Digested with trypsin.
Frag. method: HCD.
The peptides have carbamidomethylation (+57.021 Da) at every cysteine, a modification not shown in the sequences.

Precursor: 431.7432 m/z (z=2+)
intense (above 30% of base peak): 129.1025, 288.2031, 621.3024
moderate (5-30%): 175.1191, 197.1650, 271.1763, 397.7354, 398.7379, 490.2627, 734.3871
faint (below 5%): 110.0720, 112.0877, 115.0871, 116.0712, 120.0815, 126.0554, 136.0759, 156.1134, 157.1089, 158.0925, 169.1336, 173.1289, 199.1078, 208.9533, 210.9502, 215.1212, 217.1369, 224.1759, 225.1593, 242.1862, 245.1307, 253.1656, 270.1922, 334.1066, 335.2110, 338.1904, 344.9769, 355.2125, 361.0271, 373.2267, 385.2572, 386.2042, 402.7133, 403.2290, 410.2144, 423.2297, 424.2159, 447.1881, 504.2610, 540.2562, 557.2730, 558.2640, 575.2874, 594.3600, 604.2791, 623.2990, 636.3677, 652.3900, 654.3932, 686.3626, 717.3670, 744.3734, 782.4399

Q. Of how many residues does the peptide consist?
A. 7 residues.

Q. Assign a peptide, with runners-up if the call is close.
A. KLMSDLR - 0.99

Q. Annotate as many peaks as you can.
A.
- immonium R-NH3, 112.0877
- y1-H2O, 157.1089
- y1-NH3, 158.0925
- y1, 175.1191
- internal-LM-CO, 217.1369
- b2-H2O, 224.1759
- b2-NH3, 225.1593
- b2, 242.1862
- internal-LM, 245.1307
- y2-H2O, 270.1922
- y2-NH3, 271.1763
- y2, 288.2031
- internal-MSD, 334.1066
- b3-H2O, 355.2125
- b3, 373.2267
- y3-NH3, 386.2042
- y3, 403.2290
- prec-NH3 2+, 423.2297
- internal-LMSD, 447.1881
- y4, 490.2627
- b5-H2O, 557.2730
- b5-NH3, 558.2640
- b5, 575.2874
- y5-NH3, 604.2791
- y5, 621.3024
- y6-NH3, 717.3670
- y6, 734.3871

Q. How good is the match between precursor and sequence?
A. theoretical_mz=431.7444; error=-2.8 ppm.